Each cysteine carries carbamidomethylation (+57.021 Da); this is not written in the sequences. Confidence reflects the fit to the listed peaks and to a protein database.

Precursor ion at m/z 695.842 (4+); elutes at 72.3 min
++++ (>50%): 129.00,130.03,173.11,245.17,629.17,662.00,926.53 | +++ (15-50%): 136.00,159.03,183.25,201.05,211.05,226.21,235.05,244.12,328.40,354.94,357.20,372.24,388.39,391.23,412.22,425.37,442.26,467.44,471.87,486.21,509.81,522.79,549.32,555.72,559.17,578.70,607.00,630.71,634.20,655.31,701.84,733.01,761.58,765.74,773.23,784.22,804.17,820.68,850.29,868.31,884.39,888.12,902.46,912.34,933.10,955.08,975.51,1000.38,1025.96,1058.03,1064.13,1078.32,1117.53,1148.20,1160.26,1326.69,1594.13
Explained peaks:
- 412.22: y3
- 559.17: y4
- 1326.69: y10
- 555.72: y13 3+
- 868.31: y14 2+
- 975.51: y16 2+
- 1025.96: y17 2+
- 1148.20: y19 2+
- 765.74: y19 3+
- 201.05: b2
- 486.21: b5
- 784.22: b15 2+
- 933.10: b17 2+
- 173.11: a2
ID: SLDGIPFTVDASNHIHCIEDFHKK (0.99)
Elemental formula: C123H186N34O38S | Calculated mass: 2779.3388 Da | Intensity explained: 22% | Bond coverage: 11 of 23 | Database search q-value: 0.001 | Protein: Lipoma-preferred partner isoform X1 (lpp, A0AB32TPX2) | Organism: Danio rerio

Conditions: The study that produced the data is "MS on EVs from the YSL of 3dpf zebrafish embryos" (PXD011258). The sample derives from Danio rerio. Proteins were cut into peptides with trypsin. Precursors were fragmented using HCD; instrument: LTQ Orbitrap. Low-resolution MS/MS; allow 0.5 m/z on fragment masses.